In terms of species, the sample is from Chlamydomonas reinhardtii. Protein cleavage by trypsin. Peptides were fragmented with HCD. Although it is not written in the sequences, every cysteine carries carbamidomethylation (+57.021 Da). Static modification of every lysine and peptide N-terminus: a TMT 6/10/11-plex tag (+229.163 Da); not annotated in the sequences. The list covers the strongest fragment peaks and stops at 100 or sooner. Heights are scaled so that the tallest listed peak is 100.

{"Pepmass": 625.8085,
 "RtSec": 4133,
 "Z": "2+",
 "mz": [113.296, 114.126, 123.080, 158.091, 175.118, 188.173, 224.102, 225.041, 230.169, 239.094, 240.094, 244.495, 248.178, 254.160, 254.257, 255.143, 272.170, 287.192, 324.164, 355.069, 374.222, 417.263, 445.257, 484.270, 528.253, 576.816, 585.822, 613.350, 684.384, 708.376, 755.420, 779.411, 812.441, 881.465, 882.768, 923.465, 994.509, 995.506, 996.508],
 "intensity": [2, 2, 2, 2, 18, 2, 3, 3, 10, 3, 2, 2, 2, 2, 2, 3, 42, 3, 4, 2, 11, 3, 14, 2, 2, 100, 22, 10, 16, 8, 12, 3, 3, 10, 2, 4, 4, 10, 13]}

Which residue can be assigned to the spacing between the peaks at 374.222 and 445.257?
The match is alanine (A): gap 71.035, residue mass 71.037.

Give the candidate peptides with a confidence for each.
1. GSAPAAAGS(ph)PR | very strong, 99%

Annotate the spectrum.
{"158.09": "y1-NH3", "175.12": "y1", "230.17": "intact tag", "254.16": "y2-H2O", "255.14": "y2-NH3", "272.17": "y2", "287.19": "b1", "374.22": "b2", "417.26": "a3", "445.26": "b3", "576.82": "precursor-H3PO4^2", "613.35": "b5", "684.38": "b6", "708.38": "y8-H3PO4", "755.42": "b7", "779.41": "y9-H3PO4", "812.44": "b8", "881.47": "b9-H3PO4"}

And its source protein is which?
Uncharacterized protein (CHLRE_06g258363v5, A0A2K3DMI6), residues 2242 to 2252.

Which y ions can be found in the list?
y1 and y2.

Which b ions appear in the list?
b1, b2, b3, b5, b6, b7 and b8.